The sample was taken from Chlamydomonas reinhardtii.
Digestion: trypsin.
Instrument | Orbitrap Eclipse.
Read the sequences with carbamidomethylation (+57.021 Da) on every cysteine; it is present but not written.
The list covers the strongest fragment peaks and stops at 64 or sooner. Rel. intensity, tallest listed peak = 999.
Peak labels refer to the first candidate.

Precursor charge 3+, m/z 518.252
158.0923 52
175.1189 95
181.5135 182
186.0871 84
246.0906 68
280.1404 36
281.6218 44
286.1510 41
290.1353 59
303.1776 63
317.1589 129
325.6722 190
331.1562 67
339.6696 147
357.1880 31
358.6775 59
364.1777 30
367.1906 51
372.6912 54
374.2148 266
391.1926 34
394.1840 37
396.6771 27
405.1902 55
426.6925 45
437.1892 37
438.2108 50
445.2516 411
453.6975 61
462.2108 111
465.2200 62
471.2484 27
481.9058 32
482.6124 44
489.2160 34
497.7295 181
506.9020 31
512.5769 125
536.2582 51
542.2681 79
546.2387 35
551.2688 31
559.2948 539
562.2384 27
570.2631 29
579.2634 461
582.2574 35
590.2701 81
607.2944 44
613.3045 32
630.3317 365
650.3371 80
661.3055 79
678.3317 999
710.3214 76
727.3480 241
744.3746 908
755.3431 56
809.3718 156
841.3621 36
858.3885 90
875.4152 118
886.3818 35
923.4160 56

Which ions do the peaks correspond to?
| m/z | ion |
|---|---|
| 175.1189 | y1 |
| 303.1776 | y2 |
| 374.2148 | y3 |
| 445.2516 | y4 |
| 559.2948 | y5 |
| 630.3317 | y6 |
| 744.3746 | y7 |
| 372.6912 | y7++ |
| 875.4152 | y8 |
| 438.2108 | y8++ |
| 280.1404 | b3 |
| 394.1840 | b4 |
| 465.2200 | b5 |
| 579.2634 | b6 |
| 290.1353 | b6++ |
| 678.3317 | b7 |
| 339.6696 | b7++ |
| 809.3718 | b8 |
| 405.1902 | b8++ |
| 923.4160 | b9 |
| 462.2108 | b9++ |
| 497.7295 | b10++ |
| 590.2701 | b12++ |
| 158.0923 | y1-NH3 |
| 286.1510 | y2-NH3 |
| 357.1880 | y3-NH3 |
| 542.2681 | y5-NH3 |
| 613.3045 | y6-NH3 |
| 727.3480 | y7-NH3 |
| 364.1777 | y7-NH3++ |
| 858.3885 | y8-NH3 |
| 536.2582 | y10-NH3++ |
| 562.2384 | b6-NH3 |
| 281.6218 | b6-NH3++ |
| 661.3055 | b7-NH3 |
| 331.1562 | b7-NH3++ |
| 396.6771 | b8-NH3++ |
| 453.6975 | b9-NH3++ |
| 489.2160 | b10-NH3++ |
| 546.2387 | b11-NH3++ |
| 551.2688 | a6 |
| 650.3371 | a7 |
| 512.5769 | prec-NH3+++ |
| 186.0871 | int. NA |
| 246.0906 | int. MN |
| 437.1892 | int. HNAN |

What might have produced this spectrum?
1. AAHNANVMNANAAQR (high, 99%)